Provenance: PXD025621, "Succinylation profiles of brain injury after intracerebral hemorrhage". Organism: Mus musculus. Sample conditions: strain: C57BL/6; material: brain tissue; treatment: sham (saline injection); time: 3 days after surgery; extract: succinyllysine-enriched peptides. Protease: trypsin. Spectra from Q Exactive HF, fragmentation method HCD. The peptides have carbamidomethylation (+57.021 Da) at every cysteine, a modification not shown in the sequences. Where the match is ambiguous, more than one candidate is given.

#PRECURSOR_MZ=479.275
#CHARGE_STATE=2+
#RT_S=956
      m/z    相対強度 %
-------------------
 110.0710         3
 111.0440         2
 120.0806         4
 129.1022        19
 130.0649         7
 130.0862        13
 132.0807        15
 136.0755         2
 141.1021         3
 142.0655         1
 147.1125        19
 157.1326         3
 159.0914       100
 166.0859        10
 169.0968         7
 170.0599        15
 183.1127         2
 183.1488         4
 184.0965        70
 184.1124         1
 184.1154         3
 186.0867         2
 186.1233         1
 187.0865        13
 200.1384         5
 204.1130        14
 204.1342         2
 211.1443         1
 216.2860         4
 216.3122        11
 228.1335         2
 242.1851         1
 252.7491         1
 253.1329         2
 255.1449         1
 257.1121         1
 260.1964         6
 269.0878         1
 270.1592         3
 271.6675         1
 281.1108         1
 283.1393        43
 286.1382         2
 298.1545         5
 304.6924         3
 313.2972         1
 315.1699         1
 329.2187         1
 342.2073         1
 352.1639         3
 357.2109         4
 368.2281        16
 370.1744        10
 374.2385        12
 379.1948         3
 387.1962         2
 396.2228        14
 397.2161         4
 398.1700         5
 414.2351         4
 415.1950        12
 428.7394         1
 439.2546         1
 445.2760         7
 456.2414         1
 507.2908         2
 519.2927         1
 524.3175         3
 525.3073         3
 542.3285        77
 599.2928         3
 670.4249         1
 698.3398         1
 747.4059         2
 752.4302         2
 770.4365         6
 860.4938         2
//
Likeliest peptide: PLK(succ)CVIK
Conf.: 40%
Neutral mass: 956.535 Da
Assignments:
129.1022  y1-H2O
130.0862  y1-NH3
147.1125  y1
183.1488  a2
211.1443  b2
242.1851  y2-H2O
260.1964  y2
397.2161  b6-H2O^2+
439.2546  b3
519.2927  y4
747.4059  y5
860.4938  y6